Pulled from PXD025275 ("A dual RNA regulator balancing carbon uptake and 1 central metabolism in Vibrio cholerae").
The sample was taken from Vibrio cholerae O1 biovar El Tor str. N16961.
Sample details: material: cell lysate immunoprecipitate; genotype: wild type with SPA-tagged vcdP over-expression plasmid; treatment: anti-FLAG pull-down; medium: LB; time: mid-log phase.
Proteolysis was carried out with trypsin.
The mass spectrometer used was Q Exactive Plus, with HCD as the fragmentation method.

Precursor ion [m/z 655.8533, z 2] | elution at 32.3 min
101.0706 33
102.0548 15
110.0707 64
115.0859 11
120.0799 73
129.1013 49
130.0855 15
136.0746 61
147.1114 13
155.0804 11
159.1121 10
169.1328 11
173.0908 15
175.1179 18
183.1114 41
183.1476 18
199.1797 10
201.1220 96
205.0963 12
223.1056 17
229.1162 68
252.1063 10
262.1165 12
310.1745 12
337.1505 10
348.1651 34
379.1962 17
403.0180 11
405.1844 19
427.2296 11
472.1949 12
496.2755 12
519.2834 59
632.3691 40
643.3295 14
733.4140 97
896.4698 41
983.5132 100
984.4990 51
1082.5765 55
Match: EVVSYTLSLSGR
Estimated confidence: almost certain
Modified residues: none
Calculated monoisotopic mass: 1309.6878 Da
Mass error: +3.3 ppm
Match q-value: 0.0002
From protein: Cbb3-type cytochrome c oxidase subunit (VC_1439, Q9KS22)
Organism: Vibrio cholerae
Residues the ladder does not order: E1-V2, S8-G11
Explained peaks: 102.0548 a1, 136.0746 imm(Y), 175.1179 y1, 201.1220 a2, 229.1162 b2, 310.1745 b3-H2O, 519.2834 y5, 632.3691 y6, 733.4140 y7, 896.4698 y8, 983.5132 y9, 1082.5765 y10